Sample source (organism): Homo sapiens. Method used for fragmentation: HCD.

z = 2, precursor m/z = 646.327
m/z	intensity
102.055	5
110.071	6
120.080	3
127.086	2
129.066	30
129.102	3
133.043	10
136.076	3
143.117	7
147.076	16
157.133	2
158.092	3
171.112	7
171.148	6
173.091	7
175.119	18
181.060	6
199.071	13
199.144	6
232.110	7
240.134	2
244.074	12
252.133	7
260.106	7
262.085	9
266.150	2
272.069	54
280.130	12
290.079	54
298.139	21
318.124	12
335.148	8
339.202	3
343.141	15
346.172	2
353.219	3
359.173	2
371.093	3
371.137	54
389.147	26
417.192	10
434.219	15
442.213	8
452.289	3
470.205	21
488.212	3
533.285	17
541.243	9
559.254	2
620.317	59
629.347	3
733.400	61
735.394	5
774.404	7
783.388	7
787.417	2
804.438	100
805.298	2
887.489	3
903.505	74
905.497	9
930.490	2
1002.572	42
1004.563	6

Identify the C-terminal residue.
Residue: arginine (R).

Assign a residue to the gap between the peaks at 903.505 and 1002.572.
The interval measures 99.067 and matches valine (V), residue mass 99.068.

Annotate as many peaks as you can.
* 175.119 = y1
* 335.148 = y2
* 434.219 = y3
* 533.285 = y4
* 620.317 = y5
* 733.400 = y6
* 804.438 = y7
* 903.505 = y8
* 1002.572 = y9
* 290.079 = b2
* 389.147 = b3
* 488.212 = b4
* 559.254 = b5
* 158.092 = y1-NH3
* 318.124 = y2-NH3
* 417.192 = y3-NH3
* 787.417 = y7-NH3
* 272.069 = b2-H2O
* 371.137 = b3-H2O
* 470.205 = b4-H2O
* 541.243 = b5-H2O
* 102.055 = a1
* 262.085 = a2
* 143.117 = internal VA-CO
* 171.112 = internal VA
* 171.148 = internal VV-CO
* 199.144 = internal VV
* 232.110 = internal C(+57.02)V-CO
* 260.106 = internal C(+57.02)V
* 359.173 = internal C(+57.02)VV
* 133.043 = Imm-C(cam)

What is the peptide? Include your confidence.
EC(+57.02)VVALSVVC(+57.02)R
Reliability: very high

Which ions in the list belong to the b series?
b2, b3, b4 and b5.